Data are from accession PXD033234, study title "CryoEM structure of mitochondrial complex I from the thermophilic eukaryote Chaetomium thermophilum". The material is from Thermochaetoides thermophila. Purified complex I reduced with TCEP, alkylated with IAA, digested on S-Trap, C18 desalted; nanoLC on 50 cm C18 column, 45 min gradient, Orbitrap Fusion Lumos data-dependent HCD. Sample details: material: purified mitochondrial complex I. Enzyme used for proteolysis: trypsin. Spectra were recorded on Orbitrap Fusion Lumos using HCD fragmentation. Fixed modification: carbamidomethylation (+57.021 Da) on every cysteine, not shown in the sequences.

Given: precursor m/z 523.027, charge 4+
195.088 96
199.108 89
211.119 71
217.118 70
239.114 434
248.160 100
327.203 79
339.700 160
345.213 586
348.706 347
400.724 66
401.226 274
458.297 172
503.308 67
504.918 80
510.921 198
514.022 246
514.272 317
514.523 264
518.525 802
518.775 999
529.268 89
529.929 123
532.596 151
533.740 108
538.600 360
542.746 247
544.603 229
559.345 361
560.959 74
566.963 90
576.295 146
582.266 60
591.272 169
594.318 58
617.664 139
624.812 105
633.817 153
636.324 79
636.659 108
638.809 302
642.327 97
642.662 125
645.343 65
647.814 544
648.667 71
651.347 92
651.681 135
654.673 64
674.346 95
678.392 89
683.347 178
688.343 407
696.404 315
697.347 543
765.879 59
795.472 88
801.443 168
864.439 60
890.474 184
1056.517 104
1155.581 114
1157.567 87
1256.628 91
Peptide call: HTASECLREPLVHTLPTK
Match probability: 0.99
Monoisotopic mass: 2088.0786 Da; Intensity explained: 66%; Backbone bonds with an ion: 11 of 17; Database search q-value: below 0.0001; Neutral mass: 2088.079 Da
Peaks accounted for: precursor-NH3(4+) at 518.775, precursor-H2O(4+) at 518.525, y3 at 345.213, b11(2+) at 647.814, b12(2+) at 697.347, b2 at 239.114, b12-H2O(2+) at 688.343, y5 at 559.345, y6(2+) at 348.706, y6 at 696.404, b11-H2O(2+) at 638.809, b9(2+) at 542.746, b14(3+) at 544.603, b13(3+) at 510.921, y15(2+) at 890.474, y4 at 458.297, b10(2+) at 591.272, y6-H2O(2+) at 339.700, y16(3+) at 617.664, y17(3+) isotope at 651.681, b9-H2O(2+) at 533.740, y2 at 248.160, y17(3+) at 651.347, int. PT at 199.108, y6-H2O at 678.392, y7 at 795.472, y3-H2O at 327.203, a2 at 211.119, y9(2+) at 503.308, b10-H2O(2+) at 582.266, b13(2+) at 765.879